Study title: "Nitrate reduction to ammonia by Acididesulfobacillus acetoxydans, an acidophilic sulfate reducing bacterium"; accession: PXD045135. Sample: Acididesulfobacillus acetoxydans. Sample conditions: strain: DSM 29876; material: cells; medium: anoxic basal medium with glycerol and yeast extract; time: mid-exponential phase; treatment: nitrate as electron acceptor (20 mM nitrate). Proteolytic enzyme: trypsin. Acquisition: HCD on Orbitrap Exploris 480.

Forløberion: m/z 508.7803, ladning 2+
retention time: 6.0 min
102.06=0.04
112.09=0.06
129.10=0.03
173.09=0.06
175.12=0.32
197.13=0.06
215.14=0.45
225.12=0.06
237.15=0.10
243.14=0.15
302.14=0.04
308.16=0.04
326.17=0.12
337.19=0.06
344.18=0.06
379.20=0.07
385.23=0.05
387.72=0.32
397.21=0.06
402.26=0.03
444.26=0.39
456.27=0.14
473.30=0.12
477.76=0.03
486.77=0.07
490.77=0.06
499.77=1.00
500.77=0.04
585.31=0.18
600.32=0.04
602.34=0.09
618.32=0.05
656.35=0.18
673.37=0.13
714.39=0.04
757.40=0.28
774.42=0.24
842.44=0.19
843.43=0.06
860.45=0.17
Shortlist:
#1 ELTAEAARR [99%]
Modified residues: none; Elemental formula: C41H73N15O15; Calculated mass: 1015.5411 Da; Precursor error: +4.9 ppm; Matched intensity: 88%; Cleavages seen: 7 of 8; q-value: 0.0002; Precursor neutral mass: 1015.546 Da
Assignments: y1 at 175.12 | y3 at 402.26 | y4 at 473.30 | y4^2 at 237.15 | y5 at 602.34 | y6 at 673.37 | y6^2 at 337.19 | y7 at 774.42 | y7^2 at 387.72 | y8^2 at 444.26 | b2 at 243.14 | b3 at 344.18 | b8 at 842.44 | y3-NH3 at 385.23 | y4-NH3 at 456.27 | y5-NH3 at 585.31 | y6-NH3 at 656.35 | y7-NH3 at 757.40 | y7-NH3^2 at 379.20 | b2-H2O at 225.12 | b3-H2O at 326.17 | b4-H2O at 397.21 | a1 at 102.06 | a2 at 215.14 | precursor-H2O^2 at 499.77 | internal-TA at 173.09 | internal-TAE at 302.14 | immonium R-NH3 at 112.09